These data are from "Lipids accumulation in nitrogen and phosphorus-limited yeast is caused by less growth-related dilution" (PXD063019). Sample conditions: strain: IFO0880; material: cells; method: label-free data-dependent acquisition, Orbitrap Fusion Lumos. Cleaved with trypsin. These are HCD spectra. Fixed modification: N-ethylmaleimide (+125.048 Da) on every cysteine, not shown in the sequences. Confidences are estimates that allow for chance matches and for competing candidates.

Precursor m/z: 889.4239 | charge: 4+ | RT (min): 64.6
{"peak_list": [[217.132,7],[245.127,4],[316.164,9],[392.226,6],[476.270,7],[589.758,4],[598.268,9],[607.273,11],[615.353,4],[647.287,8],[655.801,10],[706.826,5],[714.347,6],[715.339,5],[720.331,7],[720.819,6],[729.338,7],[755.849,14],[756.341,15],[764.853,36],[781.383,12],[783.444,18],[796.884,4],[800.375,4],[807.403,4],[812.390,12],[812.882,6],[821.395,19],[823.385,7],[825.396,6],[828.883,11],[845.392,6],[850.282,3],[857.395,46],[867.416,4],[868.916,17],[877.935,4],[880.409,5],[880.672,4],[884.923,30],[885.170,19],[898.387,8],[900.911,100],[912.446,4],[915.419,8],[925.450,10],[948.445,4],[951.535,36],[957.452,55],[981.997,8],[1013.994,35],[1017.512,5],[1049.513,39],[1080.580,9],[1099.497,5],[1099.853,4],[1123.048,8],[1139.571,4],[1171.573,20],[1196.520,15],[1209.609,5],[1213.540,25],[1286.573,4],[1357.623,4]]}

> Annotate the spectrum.
615.35 -> y5, 783.44 -> y7, 392.23 -> y7^2+, 951.54 -> y9, 476.27 -> y9^2+, 1080.58 -> y10, 1209.61 -> y11, 714.35 -> y13^2+, 800.38 -> y15^2+, 828.88 -> y16^2+, 857.40 -> y17^2+, 900.91 -> y18^2+, 957.45 -> y19^2+, 1013.99 -> y20^2+, 1049.51 -> y21^2+, 1123.05 -> y22^2+, 1171.57 -> y23^2+, 781.38 -> y23^3+, 1099.85 -> y32^3+, 915.42 -> b8, 1099.50 -> b10, 1213.54 -> b11, 607.27 -> b11^2+, 655.80 -> b12^2+, 729.34 -> b13^2+, 764.85 -> b14^2+, 821.40 -> b15^2+, 877.94 -> b16^2+, 796.88 -> y16-CH4SO^2+, 825.40 -> y17-CH4SO^2+, 868.92 -> y18-CH4SO^2+, 925.45 -> y19-CH4SO^2+, 948.45 -> y19-H2O^2+, 982.00 -> y20-CH4SO^2+, 1017.51 -> y21-CH4SO^2+, 1139.57 -> y23-CH4SO^2+, 898.39 -> b8-NH3, 1196.52 -> b11-NH3, 598.27 -> b11-H2O^2+, 647.29 -> b12-NH3^2+, 720.33 -> b13-H2O^2+, 720.82 -> b13-NH3^2+, 755.85 -> b14-H2O^2+, 756.34 -> b14-NH3^2+, 812.39 -> b15-H2O^2+, 812.88 -> b15-NH3^2+, 912.45 -> b17-H2O^2+, 884.92 -> prec-H2O^4+, 885.17 -> prec-NH3^4+, 217.13 -> internal PF-CO, 245.13 -> internal PF, 316.16 -> internal PFA

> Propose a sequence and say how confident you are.
QEESRPSTPSNPFALLSGGGDM(ox)AEEPAPASQRPK
Conf.: near certain, 99%

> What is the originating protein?
RHTO0S14e01486g1_1 (RHTO0S_14e01486g, A0A061BBG3, Rhodotorula toruloides), residues 1548 to 1581; the same sequence is also encoded elsewhere (other genes: 3).

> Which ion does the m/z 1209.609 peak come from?
The signal at m/z 1209.609 is annotated y11: the last 11 residues (EEPAPASQRPK), charge 1+.

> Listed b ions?
b8, b10, b11, b12, b13, b14, b15 and b16.

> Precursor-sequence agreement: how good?
Calc. m/z 889.4259, error -2.2 ppm.